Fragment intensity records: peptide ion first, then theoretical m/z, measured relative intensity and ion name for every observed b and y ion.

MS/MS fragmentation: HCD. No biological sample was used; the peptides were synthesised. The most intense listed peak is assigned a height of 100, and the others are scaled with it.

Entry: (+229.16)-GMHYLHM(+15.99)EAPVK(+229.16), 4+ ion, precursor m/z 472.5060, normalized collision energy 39
- m/z 278.149 | abundance 15 | id b3^2
- m/z 286.702 | abundance 15 | id y3^2
- m/z 287.192 | abundance 6 | id b1
- m/z 323.504 | abundance 21 | id b6^3
- m/z 359.681 | abundance 19 | id b4^2
- m/z 372.516 | abundance 23 | id b7^3
- m/z 376.276 | abundance 100 | id y1
- m/z 415.530 | abundance 18 | id b8^3
- m/z 416.223 | abundance 11 | id b5^2
- m/z 418.232 | abundance 24 | id b2
- m/z 439.209 | abundance 4 | id b9^3
- m/z 475.344 | abundance 48 | id y2
- m/z 484.752 | abundance 58 | id b6^2
- m/z 555.291 | abundance 30 | id b3
- m/z 558.270 | abundance 16 | id b7^2
- m/z 572.397 | abundance 80 | id y3
- m/z 622.791 | abundance 13 | id b8^2
- m/z 643.434 | abundance 3 | id y4
- m/z 658.310 | abundance 3 | id b9^2
- m/z 718.354 | abundance 22 | id b4
- m/z 735.392 | abundance 1 | id y10^2
- m/z 831.438 | abundance 36 | id b5

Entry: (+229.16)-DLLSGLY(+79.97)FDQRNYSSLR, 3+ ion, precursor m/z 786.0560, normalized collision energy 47
- m/z 175.119 | abundance 74 | id y1
- m/z 288.203 | abundance 6 | id y2
- m/z 345.197 | abundance 100 | id b1
- m/z 375.235 | abundance 10 | id y3
- m/z 448.241 | abundance 2 | id y7^2
- m/z 458.281 | abundance 51 | id b2
- m/z 462.267 | abundance 14 | id y4
- m/z 512.270 | abundance 16 | id y8^2
- m/z 571.365 | abundance 24 | id b3
- m/z 625.330 | abundance 9 | id y5
- m/z 658.397 | abundance 12 | id b4
- m/z 715.419 | abundance 27 | id b5
- m/z 739.373 | abundance 9 | id y6
- m/z 828.503 | abundance 8 | id b6
- m/z 991.467 | abundance 1 | id b14^2

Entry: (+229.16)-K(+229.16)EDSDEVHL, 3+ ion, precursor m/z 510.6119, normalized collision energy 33
- m/z 132.102 | abundance 1 | id y1
- m/z 269.161 | abundance 25 | id y2
- m/z 358.739 | abundance 1 | id b2^2
- m/z 368.229 | abundance 4 | id y3
- m/z 416.252 | abundance 10 | id b3^2
- m/z 497.272 | abundance 1 | id y4
- m/z 517.282 | abundance 29 | id b5^2
- m/z 581.803 | abundance 100 | id b6^2
- m/z 631.337 | abundance 90 | id b7^2
- m/z 699.867 | abundance 2 | id b8^2
- m/z 1162.599 | abundance 1 | id b6

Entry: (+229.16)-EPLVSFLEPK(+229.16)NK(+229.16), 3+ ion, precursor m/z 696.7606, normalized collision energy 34
- m/z 359.213 | abundance 63 | id b1
- m/z 376.276 | abundance 6 | id y1
- m/z 456.266 | abundance 2 | id b2
- m/z 472.818 | abundance 100 | id y4^2
- m/z 490.319 | abundance 5 | id y2
- m/z 537.340 | abundance 15 | id y5^2
- m/z 569.350 | abundance 8 | id b3
- m/z 593.882 | abundance 6 | id y6^2
- m/z 667.416 | abundance 7 | id y7^2
- m/z 668.418 | abundance 12 | id b4
- m/z 710.932 | abundance 15 | id y8^2
- m/z 755.450 | abundance 8 | id b5
- m/z 760.466 | abundance 6 | id y9^2
- m/z 799.982 | abundance 2 | id b10^2
- m/z 817.008 | abundance 2 | id y10^2
- m/z 857.003 | abundance 4 | id b11^2
- m/z 865.534 | abundance 44 | id y11^2
- m/z 902.518 | abundance 7 | id b6
- m/z 944.629 | abundance 17 | id y4
- m/z 1015.603 | abundance 4 | id b7
- m/z 1073.672 | abundance 4 | id y5
- m/z 1144.645 | abundance 10 | id b8
- m/z 1186.756 | abundance 2 | id y6

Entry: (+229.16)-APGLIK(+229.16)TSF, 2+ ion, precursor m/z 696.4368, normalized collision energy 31
- m/z 166.086 | abundance 3 | id y1
- m/z 301.207 | abundance 55 | id b1
- m/z 455.282 | abundance 3 | id b3
- m/z 519.857 | abundance 10 | id b6^2
- m/z 546.337 | abundance 14 | id y8^2
- m/z 568.366 | abundance 4 | id b4
- m/z 570.381 | abundance 8 | id b7^2
- m/z 613.897 | abundance 8 | id b8^2
- m/z 681.450 | abundance 7 | id b5
- m/z 711.424 | abundance 11 | id y4
- m/z 824.508 | abundance 10 | id y5
- m/z 937.592 | abundance 3 | id y6
- m/z 994.613 | abundance 5 | id y7
- m/z 1091.666 | abundance 100 | id y8

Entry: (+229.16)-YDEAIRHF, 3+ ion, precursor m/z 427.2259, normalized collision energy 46
- m/z 166.086 | abundance 9 | id y1
- m/z 303.145 | abundance 17 | id y2
- m/z 393.234 | abundance 29 | id b1
- m/z 459.246 | abundance 9 | id y3
- m/z 508.260 | abundance 100 | id b2
- m/z 572.330 | abundance 7 | id y4
- m/z 637.303 | abundance 31 | id b3
- m/z 643.367 | abundance 4 | id y5
- m/z 708.340 | abundance 15 | id b4
- m/z 772.410 | abundance 2 | id y6
- m/z 821.424 | abundance 3 | id b5

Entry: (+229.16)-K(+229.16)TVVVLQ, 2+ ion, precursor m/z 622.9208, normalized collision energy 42
- m/z 147.076 | abundance 29 | id y1
- m/z 260.160 | abundance 11 | id y2
- m/z 443.810 | abundance 100 | id b4^2
- m/z 493.344 | abundance 32 | id b5^2
- m/z 549.886 | abundance 2 | id b6^2
- m/z 587.428 | abundance 7 | id b1
- m/z 688.476 | abundance 7 | id b2
- m/z 787.544 | abundance 11 | id b3
- m/z 886.613 | abundance 11 | id b4
- m/z 985.681 | abundance 3 | id b5

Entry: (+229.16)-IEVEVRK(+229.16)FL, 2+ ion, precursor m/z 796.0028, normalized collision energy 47
- m/z 343.254 | abundance 60 | id b1
- m/z 446.303 | abundance 4 | id y5^2
- m/z 472.297 | abundance 100 | id b2
- m/z 478.292 | abundance 3 | id b6^2
- m/z 560.358 | abundance 3 | id y7^2
- m/z 571.365 | abundance 36 | id b3
- m/z 636.428 | abundance 24 | id y3
- m/z 700.408 | abundance 66 | id b4
- m/z 792.529 | abundance 5 | id y4
- m/z 799.476 | abundance 18 | id b5
- m/z 891.598 | abundance 23 | id y5
- m/z 955.577 | abundance 11 | id b6
- m/z 1119.709 | abundance 6 | id y7
- m/z 1248.751 | abundance 7 | id y8

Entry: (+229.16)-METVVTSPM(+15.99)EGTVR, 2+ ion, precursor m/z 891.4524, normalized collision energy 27
- m/z 175.119 | abundance 70 | id y1
- m/z 274.187 | abundance 8 | id y2
- m/z 361.211 | abundance 69 | id b1
- m/z 432.257 | abundance 86 | id y4
- m/z 490.253 | abundance 92 | id b2
- m/z 561.299 | abundance 8 | id y5
- m/z 591.301 | abundance 59 | id b3
- m/z 690.369 | abundance 100 | id b4
- m/z 789.438 | abundance 83 | id b5
- m/z 805.387 | abundance 27 | id y7
- m/z 890.485 | abundance 68 | id b6
- m/z 977.518 | abundance 46 | id b7
- m/z 993.467 | abundance 33 | id y9
- m/z 1092.535 | abundance 27 | id y10
- m/z 1191.604 | abundance 10 | id y11
- m/z 1292.651 | abundance 15 | id y12

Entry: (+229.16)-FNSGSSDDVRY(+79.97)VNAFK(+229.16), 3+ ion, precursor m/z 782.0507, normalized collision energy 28
- m/z 376.276 | abundance 6 | id y1
- m/z 377.239 | abundance 3 | id b1
- m/z 491.282 | abundance 2 | id b2
- m/z 523.344 | abundance 4 | id y2
- m/z 578.314 | abundance 1 | id b3
- m/z 594.381 | abundance 3 | id y3
- m/z 603.815 | abundance 2 | id y7^2
- m/z 635.335 | abundance 1 | id b4
- m/z 647.815 | abundance 3 | id b10^2
- m/z 653.350 | abundance 100 | id y8^2
- m/z 708.424 | abundance 5 | id y4
- m/z 710.863 | abundance 17 | id y9^2
- m/z 722.367 | abundance 1 | id b5
- m/z 768.376 | abundance 2 | id y10^2
- m/z 769.330 | abundance 3 | id b11^2
- m/z 807.493 | abundance 2 | id y5
- m/z 811.893 | abundance 2 | id y11^2
- m/z 818.864 | abundance 5 | id b12^2
- m/z 875.885 | abundance 2 | id b13^2
- m/z 883.919 | abundance 1 | id y13^2
- m/z 911.404 | abundance 2 | id b14^2
- m/z 924.426 | abundance 7 | id b7
- m/z 927.435 | abundance 1 | id y14^2
- m/z 984.457 | abundance 3 | id y15^2
- m/z 984.938 | abundance 4 | id b15^2
- m/z 1039.453 | abundance 23 | id b8
- m/z 1050.522 | abundance 1 | id y6

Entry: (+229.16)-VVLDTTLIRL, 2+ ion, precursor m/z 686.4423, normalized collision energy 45
- m/z 132.102 | abundance 1 | id y1
- m/z 288.203 | abundance 23 | id y2
- m/z 329.239 | abundance 100 | id b1
- m/z 401.287 | abundance 15 | id y3
- m/z 428.307 | abundance 59 | id b2
- m/z 514.371 | abundance 6 | id y4
- m/z 541.391 | abundance 27 | id b3
- m/z 615.419 | abundance 4 | id y5
- m/z 620.895 | abundance 2 | id b9^2
- m/z 656.418 | abundance 63 | id b4
- m/z 716.466 | abundance 43 | id y6
- m/z 757.466 | abundance 22 | id b5
- m/z 831.493 | abundance 12 | id y7
- m/z 858.513 | abundance 20 | id b6
- m/z 944.578 | abundance 6 | id y8
- m/z 971.597 | abundance 4 | id b7
- m/z 1043.646 | abundance 9 | id y9

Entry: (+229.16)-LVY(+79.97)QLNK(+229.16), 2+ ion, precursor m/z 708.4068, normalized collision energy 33
- m/z 343.254 | abundance 100 | id b1
- m/z 376.276 | abundance 46 | id y1
- m/z 442.323 | abundance 55 | id b2
- m/z 490.319 | abundance 41 | id y2
- m/z 603.403 | abundance 25 | id y3
- m/z 685.352 | abundance 21 | id b3
- m/z 731.461 | abundance 18 | id y4
- m/z 813.411 | abundance 18 | id b4
- m/z 926.495 | abundance 15 | id b5
- m/z 974.491 | abundance 27 | id y5
- m/z 1040.538 | abundance 14 | id b6
- m/z 1073.559 | abundance 31 | id y6